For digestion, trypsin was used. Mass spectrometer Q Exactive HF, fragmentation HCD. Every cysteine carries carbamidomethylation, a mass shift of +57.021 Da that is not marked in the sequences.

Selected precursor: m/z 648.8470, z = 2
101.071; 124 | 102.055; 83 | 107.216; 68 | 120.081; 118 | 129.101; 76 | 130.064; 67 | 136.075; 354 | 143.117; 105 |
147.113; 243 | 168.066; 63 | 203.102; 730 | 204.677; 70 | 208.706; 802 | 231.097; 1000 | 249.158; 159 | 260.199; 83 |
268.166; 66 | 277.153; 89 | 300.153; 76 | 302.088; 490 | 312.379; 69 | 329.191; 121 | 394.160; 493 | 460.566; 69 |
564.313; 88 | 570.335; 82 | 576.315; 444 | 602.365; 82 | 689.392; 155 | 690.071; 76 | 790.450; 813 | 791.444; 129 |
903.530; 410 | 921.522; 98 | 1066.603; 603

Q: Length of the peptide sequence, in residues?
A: Peptide length = 11 residues.

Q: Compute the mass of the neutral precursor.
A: Computed: 1295.679 Da. Method: (m/z − 1.00728) × 2.

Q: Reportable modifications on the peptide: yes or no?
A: No reportable modification.

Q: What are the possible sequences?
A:
* TEYITLGQMLK | firm

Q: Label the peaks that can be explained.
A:
  231.097 b2
  790.450 y7
  203.102 a2
  1066.603 y9
  394.160 b3
  576.315 y5
  903.530 y8
  136.075 imm Y
  147.113 y1
  249.158 int(YI-CO)
  689.392 y6
  101.071 imm Q
  277.153 int(YI)
  102.055 imm E
  260.199 y2
  129.101 y1-H2O